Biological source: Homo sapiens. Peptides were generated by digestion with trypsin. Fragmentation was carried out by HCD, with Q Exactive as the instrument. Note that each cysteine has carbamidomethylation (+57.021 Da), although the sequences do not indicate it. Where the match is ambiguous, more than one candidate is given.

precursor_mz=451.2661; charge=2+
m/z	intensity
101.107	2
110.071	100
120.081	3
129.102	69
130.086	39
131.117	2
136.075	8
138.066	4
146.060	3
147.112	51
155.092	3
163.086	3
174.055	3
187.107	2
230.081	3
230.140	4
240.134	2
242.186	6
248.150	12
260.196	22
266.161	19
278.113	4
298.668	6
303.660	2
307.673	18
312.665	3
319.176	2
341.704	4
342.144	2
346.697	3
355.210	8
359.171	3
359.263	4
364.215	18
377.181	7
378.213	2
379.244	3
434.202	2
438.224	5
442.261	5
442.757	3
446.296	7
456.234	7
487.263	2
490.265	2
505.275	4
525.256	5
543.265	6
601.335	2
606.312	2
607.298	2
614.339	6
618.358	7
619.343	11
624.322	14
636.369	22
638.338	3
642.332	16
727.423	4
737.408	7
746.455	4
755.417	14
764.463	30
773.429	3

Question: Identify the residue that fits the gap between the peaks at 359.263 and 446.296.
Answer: The gap amounts to 87.033; the matching residue is serine (S) at residue mass 87.032.

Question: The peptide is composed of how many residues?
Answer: Length: 7 residues.

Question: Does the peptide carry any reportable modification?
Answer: Yes, this peptide has oxidation to kynurenine on W3.

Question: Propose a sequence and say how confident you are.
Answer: HKW[Trp->Kynurenin]SVLK - 90%

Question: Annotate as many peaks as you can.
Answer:
- imm K, 101.107
- imm H, 110.071
- y1-H2O+, 129.102
- y1-NH3+, 130.086
- y1+, 147.112
- internal SV, 187.107
- y2-H2O+, 242.186
- b2-H2O+, 248.150
- y2+, 260.196
- b2+, 266.161
- internal W[Trp->Kynurenin]S, 278.113
- b5-H2O++, 312.665
- internal KW[Trp->Kynurenin], 319.176
- internal W[Trp->Kynurenin]SV-H2O, 359.171
- y3+, 359.263
- internal W[Trp->Kynurenin]SV, 377.181
- b6++, 378.213
- b3-H2O+, 438.224
- parent-H2O++, 442.261
- y4+, 446.296
- b3+, 456.234
- internal W[Trp->Kynurenin]SVL, 490.265
- internal KW[Trp->Kynurenin]SV, 505.275
- b4-H2O+, 525.256
- b4+, 543.265
- a5+, 614.339
- y5-H2O+, 618.358
- y5-NH3+, 619.343
- b5-H2O+, 624.322
- y5+, 636.369
- b5+, 642.332
- a6+, 727.423
- b6-H2O+, 737.408
- y6-H2O+, 746.455
- b6+, 755.417
- y6+, 764.463

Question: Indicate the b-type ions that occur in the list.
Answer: b2, b3, b4, b5 and b6.

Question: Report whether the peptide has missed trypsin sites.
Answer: Number missed: 1, directly after K2.

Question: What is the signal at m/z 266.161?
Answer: The peak at m/z 266.161 belongs to b2+, i.e. the first 2 residues (HK), charge 1+.

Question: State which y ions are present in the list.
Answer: y1, y2, y3, y4, y5 and y6.